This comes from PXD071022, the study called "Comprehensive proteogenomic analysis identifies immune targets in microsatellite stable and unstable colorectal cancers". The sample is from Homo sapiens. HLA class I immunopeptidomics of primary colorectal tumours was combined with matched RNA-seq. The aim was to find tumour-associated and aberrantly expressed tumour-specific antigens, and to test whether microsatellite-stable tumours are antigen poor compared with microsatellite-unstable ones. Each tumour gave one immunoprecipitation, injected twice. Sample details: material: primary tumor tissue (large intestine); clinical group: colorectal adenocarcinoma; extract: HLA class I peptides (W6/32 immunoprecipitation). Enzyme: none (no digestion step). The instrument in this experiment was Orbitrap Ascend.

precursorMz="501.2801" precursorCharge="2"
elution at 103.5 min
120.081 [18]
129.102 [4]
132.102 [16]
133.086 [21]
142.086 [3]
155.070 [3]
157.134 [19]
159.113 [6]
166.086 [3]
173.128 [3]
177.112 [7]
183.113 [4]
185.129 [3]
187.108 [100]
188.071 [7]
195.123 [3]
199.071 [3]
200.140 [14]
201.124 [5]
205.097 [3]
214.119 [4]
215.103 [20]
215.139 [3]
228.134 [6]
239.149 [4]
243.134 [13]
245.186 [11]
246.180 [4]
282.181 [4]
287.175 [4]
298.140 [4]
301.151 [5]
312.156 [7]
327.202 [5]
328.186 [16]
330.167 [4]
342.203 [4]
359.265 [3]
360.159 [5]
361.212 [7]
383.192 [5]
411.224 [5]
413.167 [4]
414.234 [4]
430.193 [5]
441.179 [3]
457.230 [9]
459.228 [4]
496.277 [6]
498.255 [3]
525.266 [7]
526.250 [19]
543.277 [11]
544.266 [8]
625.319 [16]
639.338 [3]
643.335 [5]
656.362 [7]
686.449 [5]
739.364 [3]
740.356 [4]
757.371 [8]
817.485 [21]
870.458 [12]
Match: DVIESVNLL 50% or DVLESVNLL 50%
Leucine and isoleucine cannot be told apart here.
Marked peaks for the first candidate: y1 (132.102) | a2 (187.108) | internal-NL-28 (200.140) | internal-VN (214.119) | b2 (215.103) | internal-IE-28 (215.139) | internal-NL (228.134) | internal-IE (243.134) | y2 (245.186) | internal-SVN (301.151) | internal-IES-18 (312.156) | internal-VNL (327.202) | b3 (328.186) | internal-IES (330.167) | y3-17 (342.203) | internal-SVNL (414.234) | internal-ESVN (430.193) | b4 (457.230) | b5-18 (526.250) | b5 (544.266) | b6-18 (625.319) | b6 (643.335) | y6-18 (656.362) | b7-18 (739.364) | b7 (757.371) | b8 (870.458)